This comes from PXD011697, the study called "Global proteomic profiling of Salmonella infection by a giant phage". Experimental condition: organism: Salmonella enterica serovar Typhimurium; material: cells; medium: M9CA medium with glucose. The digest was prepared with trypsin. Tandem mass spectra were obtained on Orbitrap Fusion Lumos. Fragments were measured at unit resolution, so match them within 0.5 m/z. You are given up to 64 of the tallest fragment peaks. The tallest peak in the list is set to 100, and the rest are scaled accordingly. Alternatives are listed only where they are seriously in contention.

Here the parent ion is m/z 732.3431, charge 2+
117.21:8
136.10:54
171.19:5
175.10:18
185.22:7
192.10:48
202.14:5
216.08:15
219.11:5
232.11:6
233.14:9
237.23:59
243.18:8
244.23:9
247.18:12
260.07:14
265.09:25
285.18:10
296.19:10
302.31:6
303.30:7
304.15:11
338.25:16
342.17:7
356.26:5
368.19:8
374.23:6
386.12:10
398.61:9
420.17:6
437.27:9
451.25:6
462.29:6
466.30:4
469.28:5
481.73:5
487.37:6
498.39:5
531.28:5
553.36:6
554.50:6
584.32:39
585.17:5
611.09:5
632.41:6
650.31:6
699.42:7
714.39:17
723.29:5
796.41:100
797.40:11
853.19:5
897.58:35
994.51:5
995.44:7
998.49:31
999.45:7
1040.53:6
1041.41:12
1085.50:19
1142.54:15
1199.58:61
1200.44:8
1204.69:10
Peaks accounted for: 175.10 = y1 +R; 338.25 = y2 +Y; 437.27 = y3 +V; 584.32 = y4 +F; 699.42 = y5 +D; 796.41 = y6 +P; 398.61 = y6++; 897.58 = y7 +T; 998.49 = y8 +T; 1085.50 = y9 +S; 1142.54 = y10 +G; 1199.58 = y11 +G; 265.09 = b2 +YT; 466.30 = b5 +GGS; 420.17 = y3-NH3; 247.18 = b2-H2O; 304.15 = b3-H2O; 650.31 = b7-H2O; 237.23 = a2; 723.29 = prec-H2O++; 585.17 = y4 13C; 797.40 = y6 13C; 1200.44 = y11 13C
Peptide matches:
- YTGGSTTPDFVYR, 99%
Elemental formula: C66H94N16O22; Calculated mass: 1462.6729 Da; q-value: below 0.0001; Observed mass: 1462.672 Da; Stretches of unproven order: Y1-T2